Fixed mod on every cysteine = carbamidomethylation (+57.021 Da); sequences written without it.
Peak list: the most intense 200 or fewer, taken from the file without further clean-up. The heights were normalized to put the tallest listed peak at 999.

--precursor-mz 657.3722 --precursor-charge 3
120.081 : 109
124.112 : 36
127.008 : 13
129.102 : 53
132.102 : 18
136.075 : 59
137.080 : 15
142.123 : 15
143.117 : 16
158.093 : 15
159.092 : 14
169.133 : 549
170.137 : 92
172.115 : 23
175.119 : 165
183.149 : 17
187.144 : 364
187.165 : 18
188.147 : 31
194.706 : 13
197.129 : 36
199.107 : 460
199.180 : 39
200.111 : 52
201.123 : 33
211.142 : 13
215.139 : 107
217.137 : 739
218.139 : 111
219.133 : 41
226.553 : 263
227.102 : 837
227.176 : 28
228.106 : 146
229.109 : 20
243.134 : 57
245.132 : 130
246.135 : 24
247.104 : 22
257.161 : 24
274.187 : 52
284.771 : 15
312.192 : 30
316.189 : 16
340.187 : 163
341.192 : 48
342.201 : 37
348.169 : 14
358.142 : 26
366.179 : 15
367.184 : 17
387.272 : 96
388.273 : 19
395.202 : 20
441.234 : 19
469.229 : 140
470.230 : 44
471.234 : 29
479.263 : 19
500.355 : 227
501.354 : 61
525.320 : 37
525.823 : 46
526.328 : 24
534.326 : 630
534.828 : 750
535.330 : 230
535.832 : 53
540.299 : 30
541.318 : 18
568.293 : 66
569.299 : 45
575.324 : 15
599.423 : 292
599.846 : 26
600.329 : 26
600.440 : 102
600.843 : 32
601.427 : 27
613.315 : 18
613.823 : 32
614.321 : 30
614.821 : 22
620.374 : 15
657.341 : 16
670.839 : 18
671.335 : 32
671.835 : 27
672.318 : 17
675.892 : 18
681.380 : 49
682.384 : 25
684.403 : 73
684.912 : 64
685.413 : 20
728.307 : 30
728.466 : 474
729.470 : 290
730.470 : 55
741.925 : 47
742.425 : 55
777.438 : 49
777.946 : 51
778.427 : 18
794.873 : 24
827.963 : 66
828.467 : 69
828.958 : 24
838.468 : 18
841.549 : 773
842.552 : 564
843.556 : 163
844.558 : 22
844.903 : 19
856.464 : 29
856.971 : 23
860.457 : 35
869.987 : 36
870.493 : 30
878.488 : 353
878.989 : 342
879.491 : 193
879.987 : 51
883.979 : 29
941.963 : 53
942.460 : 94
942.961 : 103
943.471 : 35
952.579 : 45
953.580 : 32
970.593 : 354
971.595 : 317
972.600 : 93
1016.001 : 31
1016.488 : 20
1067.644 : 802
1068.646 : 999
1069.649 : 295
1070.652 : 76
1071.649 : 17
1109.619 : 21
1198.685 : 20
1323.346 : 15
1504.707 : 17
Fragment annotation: y1 +R (175.119), y10²⁺ (620.374), y11²⁺ +Q (684.403), y12²⁺ +D (741.925), y13²⁺ +A (777.438), y14²⁺ +T (827.963), y15²⁺ +T (878.488), b2 +TI (215.139), b3 +T (316.189), y1-NH3 (158.093), y4-NH3 (541.318), y11-NH3²⁺ (675.892), y15-NH3²⁺ (869.987), b2-H2O (197.129), a2 (187.144), a2+i (188.147), y12²⁺+i (742.425), y13²⁺+i (777.946), y14²⁺+i (828.467), y15-NH3²⁺+i (870.493), y15²⁺+i (878.989), y15²⁺+2i (879.491), y15²⁺+3i (879.987)
Top candidate: TITTADQILQEVVNLRR - highly likely, 90%
Formula: C84H148N26O28
Calculated monoisotopic mass: 1969.0956 Da
Bond coverage: 7 of 16
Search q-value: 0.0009
Protein's organism: Fervidobacterium pennivorans
Measured neutral mass: 1969.095 Da
Another precursor seems to contribute: IMPEIEVLIVR (2+), giving b2 (245.132), y2 (274.187), y3 (387.272), y4 (500.355), y5 (599.423), y6 (728.466), y7 (841.549), y8 (970.593), y9 (1067.644), y10 (1198.685)

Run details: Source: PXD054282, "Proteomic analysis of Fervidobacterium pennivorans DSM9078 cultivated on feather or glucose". Sample source (organism): Fervidobacterium pennivorans DSM 9078. Sample conditions: strain: DSM 9078; genome: CP003260. The digesting enzyme was trypsin. The data come from Orbitrap Exploris 480.